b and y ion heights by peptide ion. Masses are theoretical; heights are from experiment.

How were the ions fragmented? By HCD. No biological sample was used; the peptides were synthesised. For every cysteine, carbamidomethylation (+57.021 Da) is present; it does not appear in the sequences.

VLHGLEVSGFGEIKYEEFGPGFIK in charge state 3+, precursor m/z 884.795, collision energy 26
-----
* 147.113 8 y1+
* 213.160 3 b2+
* 260.197 8 y2+
* 350.219 48 b3+
* 407.240 11 b4+
* 520.324 13 b5+
* 561.340 7 y5+
* 613.314 3 b12++
* 618.361 12 y6+
* 649.367 10 b6+
* 657.840 14 y11++
* 714.382 14 y12++
* 748.435 12 b7+
* 765.429 11 y7+
* 807.414 4 y14++
* 815.435 7 b15++
* 835.467 3 b8+
* 879.957 4 b16++
* 880.948 3 y15++
* 894.472 12 y8+
* 909.459 9 y16++
* 944.478 4 b17++
* 952.975 15 y17++
* 1002.509 18 y18++
* 1023.515 17 y9+
* 1039.557 3 b10+
* 1046.523 8 b19++
* 1067.031 25 y19++
* 1123.560 27 b21++
* 1123.573 27 y20++
* 1152.083 100 y21++
* 1186.578 45 y10+
* 1197.094 4 b22++
* 1220.613 26 y22++
* 1225.621 16 b12+
* 1314.673 14 y11+
* 1338.705 14 b13+
-----

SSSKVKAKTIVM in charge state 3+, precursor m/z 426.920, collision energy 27
-----
* 150.058 85 y1+
* 175.071 14 b2+
* 249.127 11 y2+
* 390.198 3 b4+
* 408.751 5 b8++
* 459.274 6 b9++
* 489.267 6 b5+
* 515.816 50 b10++
* 552.844 26 y10++
* 565.351 100 b11++
* 591.353 2 y5+
* 596.360 21 y11++
* 617.362 2 b6+
* 662.391 3 y6+
* 688.399 3 b7+
* 790.486 2 y7+
* 816.494 2 b8+
* 889.554 2 y8+
* 917.541 2 b9+
-----

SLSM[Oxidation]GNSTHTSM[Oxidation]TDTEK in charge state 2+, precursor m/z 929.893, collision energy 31
-----
* 147.113 70 y1+
* 201.123 79 b2+
* 276.155 35 y2+
* 288.155 45 b3+
* 377.203 84 y3+
* 492.230 44 y4+
* 712.802 49 y13++
* 740.313 45 y6+
* 827.345 66 y7+
* 829.835 100 y15++
* 928.393 100 y8+
* 1065.452 67 y9+
* 1166.499 45 y10+
* 1253.531 41 y11+
* 1424.596 49 y13+
-----

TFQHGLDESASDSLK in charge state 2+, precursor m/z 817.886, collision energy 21
-----
* 147.113 22 y1+
* 249.123 9 b2+
* 260.197 11 y2+
* 347.229 39 y3+
* 377.182 20 b3+
* 462.256 5 y4+
* 514.241 63 b4+
* 549.288 10 y5+
* 571.262 20 b5+
* 620.325 7 y6+
* 629.799 100 y12++
* 684.346 25 b6+
* 688.292 12 b13++
* 693.828 77 y13++
* 707.357 18 y7+
* 767.363 18 y14++
* 799.373 39 b7+
* 836.400 49 y8+
* 928.416 11 b8+
* 951.427 35 y9+
* 1064.511 21 y10+
* 1086.485 8 b10+
* 1121.532 85 y11+
* 1173.517 5 b11+
* 1258.591 59 y12+
* 1288.544 30 b12+
* 1375.576 5 b13+
* 1488.660 14 b14+
-----

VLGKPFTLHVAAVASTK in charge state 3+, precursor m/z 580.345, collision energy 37
-----
* 147.113 56 y1+
* 213.160 36 b2+
* 248.160 36 y2+
* 270.181 7 b3+
* 335.193 52 y3+
* 398.276 7 b4+
* 406.230 45 y4+
* 442.253 39 y9++
* 497.298 18 b9++
* 505.298 19 y5+
* 546.832 9 b10++
* 549.319 28 y11++
* 576.335 33 y6+
* 582.350 10 b11++
* 617.869 11 b12++
* 622.854 19 y12++
* 647.372 100 y7+
* 671.380 95 y13++
* 746.438 72 b15++
* 746.441 72 y8+
* 763.938 16 y15++
* 856.529 31 b8+
* 883.500 61 y9+
* 996.584 17 y10+
* 1097.631 16 y11+
* 1341.753 10 y13+
-----

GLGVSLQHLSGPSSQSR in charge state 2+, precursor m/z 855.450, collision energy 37
-----
* 171.113 15 b2+
* 175.119 11 y1+
* 228.134 32 b3+
* 262.151 6 y2+
* 327.203 6 b4+
* 390.210 5 y3+
* 414.235 6 b5+
* 477.242 6 y4+
* 527.319 3 b6+
* 528.265 10 y10++
* 564.274 2 y5+
* 592.294 1 y11++
* 648.836 1 y12++
* 655.377 2 b7+
* 661.326 20 y6+
* 692.352 5 y13++
* 718.348 39 y7+
* 741.887 1 y14++
* 770.397 4 y15++
* 792.436 11 b8+
* 805.380 100 y8+
* 826.939 1 y16++
* 905.520 7 b9+
* 918.464 69 y9+
* 992.552 2 b10+
* 1049.574 1 b11+
* 1055.523 67 y10+
* 1183.581 26 y11+
* 1296.666 10 y12+
* 1383.698 23 y13+
* 1539.787 2 y15+
-----

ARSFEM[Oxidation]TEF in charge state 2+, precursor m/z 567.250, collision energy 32
-----
* 166.086 84 y1+
* 228.146 10 b2+
* 295.129 2 y2+
* 296.148 3 b5++
* 315.178 5 b3+
* 369.666 31 b6++
* 396.177 2 y3+
* 420.189 12 b7++
* 462.246 22 b4+
* 591.289 100 b5+
* 738.324 73 b6+
* 839.372 54 b7+
* 968.414 65 b8+
-----

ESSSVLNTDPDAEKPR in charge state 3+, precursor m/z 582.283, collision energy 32
-----
* 175.119 3 y1+
* 200.637 1 y3++
* 217.082 11 b2+
* 265.158 1 y4++
* 272.172 16 y2+
* 300.677 2 y5++
* 304.114 1 b3+
* 358.190 2 y6++
* 391.146 1 b4+
* 400.267 13 y3+
* 406.717 83 y7++
* 464.230 13 y8++
* 490.214 2 b5+
* 514.754 19 y9++
* 529.309 6 y4+
* 571.775 46 y10++
* 600.346 22 y5+
* 603.298 1 b6+
* 628.318 58 y11++
* 677.852 9 y12++
* 715.373 11 y6+
* 717.341 1 b7+
* 721.368 6 y13++
* 764.884 7 y14++
* 808.400 2 y15++
* 812.426 100 y7+
* 927.453 20 y8+
* 1028.501 18 y9+
* 1142.544 10 y10+
* 1255.628 4 y11+
-----

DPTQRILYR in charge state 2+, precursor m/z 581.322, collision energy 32
-----
* 175.119 4 y1+
* 213.087 1 b2+
* 314.135 1 b3+
* 338.182 1 y2+
* 356.193 1 b6++
* 360.729 1 y5++
* 412.735 1 b7++
* 424.759 1 y6++
* 442.193 1 b4+
* 451.266 1 y3+
* 475.283 1 y7++
* 523.809 100 y8++
* 598.294 1 b5+
* 711.378 1 b6+
* 824.462 1 b7+
* 987.526 1 b8+
-----

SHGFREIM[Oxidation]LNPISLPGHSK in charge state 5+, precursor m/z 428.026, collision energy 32
-----
* 147.113 17 y1+
* 186.106 1 y3++
* 225.098 57 b2+
* 234.145 32 y2+
* 263.143 38 y5++
* 280.164 7 y8+++
* 282.120 19 b3+
* 293.148 2 b5++
* 312.515 11 y9+++
* 325.489 7 b8+++
* 357.670 20 b6++
* 371.204 17 y3+
* 414.212 75 b7++
* 419.743 3 y8++
* 428.225 98 y4+
* 468.269 8 y9++
* 487.729 92 b8++
* 525.278 100 y5+
* 544.271 17 b9++
* 601.293 30 b10++
* 638.362 7 y6+
* 714.332 8 b6+
* 725.394 33 y7+
* 827.416 11 b7+
* 838.478 8 y8+
* 974.451 3 b8+
-----

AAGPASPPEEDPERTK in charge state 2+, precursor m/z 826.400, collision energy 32
-----
* 143.081 2 b2+
* 147.113 1 y1+
* 200.103 2 b3+
* 248.160 1 y2+
* 297.156 10 b4+
* 368.193 6 b5+
* 404.262 5 y3+
* 455.225 9 b6+
* 550.765 10 y9++
* 552.278 2 b7+
* 599.291 79 y10++
* 630.357 72 y5+
* 642.807 13 y11++
* 678.326 1 y12++
* 726.852 12 y13++
* 745.384 8 y6+
* 755.363 15 y14++
* 778.373 1 b9+
* 790.881 3 y15++
* 874.427 5 y7+
* 907.416 1 b10+
* 1003.469 4 y8+
* 1022.443 2 b11+
* 1100.522 28 y9+
* 1197.575 100 y10+
* 1284.607 18 y11+
* 1355.644 5 y12+
* 1452.697 1 y13+
* 1509.718 1 y14+
-----

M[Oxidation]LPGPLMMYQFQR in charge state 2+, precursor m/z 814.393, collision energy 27
-----
* 175.119 4 y1+
* 261.127 7 b2+
* 607.296 10 y9++
* 635.807 4 y10++
* 684.334 100 y11++
* 741.368 6 y5+
* 872.408 9 y6+
* 1003.449 12 y7+
* 1213.586 6 y9+
* 1270.607 6 y10+
* 1367.660 30 y11+
-----